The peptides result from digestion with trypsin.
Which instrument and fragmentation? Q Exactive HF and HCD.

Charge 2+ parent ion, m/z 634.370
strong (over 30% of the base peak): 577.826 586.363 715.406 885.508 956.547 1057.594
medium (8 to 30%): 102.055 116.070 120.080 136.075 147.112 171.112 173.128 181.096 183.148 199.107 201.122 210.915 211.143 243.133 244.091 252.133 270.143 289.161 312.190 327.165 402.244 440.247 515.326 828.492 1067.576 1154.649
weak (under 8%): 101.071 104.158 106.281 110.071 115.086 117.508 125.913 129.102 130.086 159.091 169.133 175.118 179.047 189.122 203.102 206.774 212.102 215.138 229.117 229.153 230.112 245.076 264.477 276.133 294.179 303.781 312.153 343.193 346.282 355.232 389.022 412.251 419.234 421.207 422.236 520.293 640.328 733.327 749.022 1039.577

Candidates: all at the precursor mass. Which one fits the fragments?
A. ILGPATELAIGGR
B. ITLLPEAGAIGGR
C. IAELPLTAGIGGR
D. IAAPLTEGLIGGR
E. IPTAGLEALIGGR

E fits best.

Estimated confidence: very strong, 99%
Explained peaks: 175.118 y(1), 289.161 y(3), 402.244 y(4), 515.326 y(5), 586.363 y(6), 715.406 y(7), 828.492 y(8), 885.508 y(9), 956.547 y(10), 1057.594 y(11), 1154.649 y(12), 577.826 y(12)(2+), 211.143 b(2), 312.190 b(3), 440.247 b(5), 1039.577 y(11)-H2O, 520.293 y(11)-H2O(2+), 294.179 b(3)-H2O, 422.236 b(5)-H2O, 183.148 a(2), 412.251 a(5), 171.112 internal-GL, 181.096 internal-PT-H2O, 199.107 internal-PT, 212.102 internal-TAG-H2O, 215.138 internal-LE-CO, 230.112 internal-TAG, 243.133 internal-LE, 252.133 internal-PTA-H2O, 270.143 internal-PTA, 327.165 internal-PTAG, 343.193 internal-TAGL, 355.232 internal-ALIG, 102.055 imm E